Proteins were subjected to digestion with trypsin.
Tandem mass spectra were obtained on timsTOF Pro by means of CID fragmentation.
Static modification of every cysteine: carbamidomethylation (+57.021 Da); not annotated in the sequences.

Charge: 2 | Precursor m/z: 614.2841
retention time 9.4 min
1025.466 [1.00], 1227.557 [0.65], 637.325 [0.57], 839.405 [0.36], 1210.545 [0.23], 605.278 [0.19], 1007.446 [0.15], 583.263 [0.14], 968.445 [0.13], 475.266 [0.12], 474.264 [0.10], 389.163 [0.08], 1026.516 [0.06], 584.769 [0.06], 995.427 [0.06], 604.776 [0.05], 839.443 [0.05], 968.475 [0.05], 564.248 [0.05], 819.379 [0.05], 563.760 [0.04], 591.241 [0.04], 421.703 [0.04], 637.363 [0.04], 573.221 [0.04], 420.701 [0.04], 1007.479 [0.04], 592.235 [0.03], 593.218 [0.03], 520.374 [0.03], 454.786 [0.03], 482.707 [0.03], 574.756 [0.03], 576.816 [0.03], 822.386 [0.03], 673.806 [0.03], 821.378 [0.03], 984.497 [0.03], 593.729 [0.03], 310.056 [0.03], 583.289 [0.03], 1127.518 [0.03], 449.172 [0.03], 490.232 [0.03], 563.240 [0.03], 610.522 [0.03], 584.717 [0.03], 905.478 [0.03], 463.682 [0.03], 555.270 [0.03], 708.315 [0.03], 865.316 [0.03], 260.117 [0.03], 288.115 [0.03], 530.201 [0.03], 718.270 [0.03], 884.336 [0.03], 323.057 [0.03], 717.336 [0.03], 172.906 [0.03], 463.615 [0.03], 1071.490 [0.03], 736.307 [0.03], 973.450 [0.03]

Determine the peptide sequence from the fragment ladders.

The 2+ precursor ion, m/z 614.2841, has neutral mass 1226.554 Da.

For the y series, read from the C-terminus and start from water plus a proton (19.018):
y 474.264: +455.246 = residues not identified by this step
y 637.325: +163.061 = Y
y 839.405: +202.080 = a gap that could be A + M, or T + T
y 968.445: +129.040 = E
y 1025.466: +57.021 = G
Interval from the last y ion to the full peptide (MH+): 202.09 = a gap that could be A + M, or T + T

Stepping through the b ions from the N-terminus, beginning from a proton (1.007):
b 389.163: +388.156 = residues not identified by this step
b 591.241: +202.078 = a gap that could be A + M, or D + S, or T + T

The steps fix <202.09>GE<202.078>Y<455.246>, where a mass stands for residues that they leave open.

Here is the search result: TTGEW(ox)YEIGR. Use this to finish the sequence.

202.09 = TT (calculated 202.095)
202.078 = W(ox) (calculated 202.074)
455.246 = EIGR (calculated 455.249)
Whole peptide: calculated 1226.557 Da, measured 1226.554.

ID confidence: good, 90%
Peak labels:
- y8, 1025.466
- precursor, 1227.557
- y5, 637.325
- y6, 839.405
- precursor-H2O++, 605.278
- y8-H2O, 1007.446
- y7, 968.445
- y4, 474.264
- b4, 389.163
- y9++, 563.760
- b5, 591.241
- b5-H2O, 573.221
- y6-NH3, 822.386
- y6-H2O, 821.378
- a5, 563.240
- b6-H2O, 736.307